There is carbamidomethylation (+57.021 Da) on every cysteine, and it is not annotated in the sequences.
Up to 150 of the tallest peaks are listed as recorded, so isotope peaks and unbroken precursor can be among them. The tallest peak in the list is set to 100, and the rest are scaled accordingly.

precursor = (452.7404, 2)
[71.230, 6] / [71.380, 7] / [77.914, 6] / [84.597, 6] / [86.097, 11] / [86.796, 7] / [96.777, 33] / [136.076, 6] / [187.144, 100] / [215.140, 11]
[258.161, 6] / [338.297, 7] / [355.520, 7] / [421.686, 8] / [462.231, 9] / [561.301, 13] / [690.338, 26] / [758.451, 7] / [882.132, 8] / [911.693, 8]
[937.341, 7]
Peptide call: TIEVSAER [0.90]
Modified residues: none
Chemical formula: C37H65N11O15
Calculated monoisotopic mass: 903.4662 Da
Precursor mass error: +0.1 ppm
Intensity explained: 57%
Bonds covered: 3 of 7
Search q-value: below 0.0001
Protein: Glyceraldehyde-3-phosphate dehydrogenase 1 (gapA, P09124)
Protein's organism: Bacillus subtilis
Observed mass: 903.466 Da
Annotation:
m/z 86.097: L/I immonium
m/z 187.144: a2
m/z 215.140: b2
m/z 462.231: y4
m/z 561.301: y5
m/z 690.338: y6

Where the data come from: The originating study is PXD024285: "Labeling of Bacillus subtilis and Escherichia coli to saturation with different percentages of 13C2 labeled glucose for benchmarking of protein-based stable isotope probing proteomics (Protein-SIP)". Organisms in this study: Escherichia coli and Bacillus subtilis subsp. subtilis 6051-HGW. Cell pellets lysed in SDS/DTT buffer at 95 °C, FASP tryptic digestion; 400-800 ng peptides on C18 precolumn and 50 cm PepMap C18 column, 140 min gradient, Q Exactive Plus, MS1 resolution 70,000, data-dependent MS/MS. Sample conditions: strain: ATCC 6051; material: cells; medium: Bacillus minimal medium with glucose; treatment: glucose-2-13C labeling; dose: 0% 13C2 glucose (natural abundance). Digestion enzyme: trypsin. Spectra from Q Exactive Plus, fragmentation method HCD.